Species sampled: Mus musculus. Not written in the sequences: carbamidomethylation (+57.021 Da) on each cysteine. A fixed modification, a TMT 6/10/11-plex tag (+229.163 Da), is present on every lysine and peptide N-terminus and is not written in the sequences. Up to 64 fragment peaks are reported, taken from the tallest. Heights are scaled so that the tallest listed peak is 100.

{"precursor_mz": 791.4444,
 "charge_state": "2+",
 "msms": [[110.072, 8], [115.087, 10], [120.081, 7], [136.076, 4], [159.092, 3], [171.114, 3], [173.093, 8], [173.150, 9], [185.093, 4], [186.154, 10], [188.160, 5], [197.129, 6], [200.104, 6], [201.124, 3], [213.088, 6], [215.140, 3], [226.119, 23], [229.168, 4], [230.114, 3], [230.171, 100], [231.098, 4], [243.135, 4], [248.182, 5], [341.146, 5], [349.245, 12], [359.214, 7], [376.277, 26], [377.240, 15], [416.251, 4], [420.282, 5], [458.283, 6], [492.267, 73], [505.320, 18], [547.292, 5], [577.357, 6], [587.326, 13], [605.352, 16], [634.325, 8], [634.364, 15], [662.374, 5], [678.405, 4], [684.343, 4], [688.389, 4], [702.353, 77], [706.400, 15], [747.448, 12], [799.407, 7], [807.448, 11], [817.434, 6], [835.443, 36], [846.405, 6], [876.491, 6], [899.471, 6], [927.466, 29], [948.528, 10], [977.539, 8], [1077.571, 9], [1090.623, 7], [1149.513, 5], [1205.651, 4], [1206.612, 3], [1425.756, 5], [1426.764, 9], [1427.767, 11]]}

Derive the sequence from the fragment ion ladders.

The precursor m/z of 791.4444 at charge 2+ translates to a neutral mass of 1580.874 Da.

Reading the y ions from the C-terminus, with water plus a proton (19.018) as the start:
y1 376.277: +357.259 = K(+229.16)
y2 505.320: +129.043 = perhaps E
y3 634.364: +129.044 = E
y4 747.448: +113.084 = L/I
y5 876.491: +129.043 = E
Final y -> MH+: 705.39 = a gap (residues unknown)

Take a proton (1.007) as the start and read the b series from the N-terminus:
b ion 577.357: +576.350 = a gap (residues unknown)
b ion 706.400: +129.043 = E
b ion 835.443: +129.043 = E
b ion 948.528: +113.085 = L/I
b ion 1077.571: +129.043 = E
b ion 1206.612: +129.041 = perhaps E
Step from the last b ion to MH+ less water: 357.26 = K(+229.16)

Together the steps give [576.350 Da]EELE[129.041 Da]K, with each open stretch written as its mass. Mass does not tell L from I, so L stands for either.

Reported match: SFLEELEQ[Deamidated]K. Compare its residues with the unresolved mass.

576.350 = [TMT6plex]-SFL (calculated 576.347)
129.041 = Q[Deamidated] (calculated 129.043)
Total: 1580.870 Da calculated, 1580.874 Da from the precursor.

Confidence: 90%
Also possible: FSLEELEQ[Deamidated]K | 5%
Fragment annotation, assuming the first: 376.28 is y1; 505.32 is y2; 634.36 is y3; 747.45 is y4; 876.49 is y5; 577.36 is b3; 706.40 is b4; 835.44 is b5; 948.53 is b6; 1077.57 is b7; 1206.61 is b8; 688.39 is b4-H2O; 817.43 is b5-H2O; 678.41 is a4; 807.45 is a5; 120.08 is imm F; 230.17 is whole tag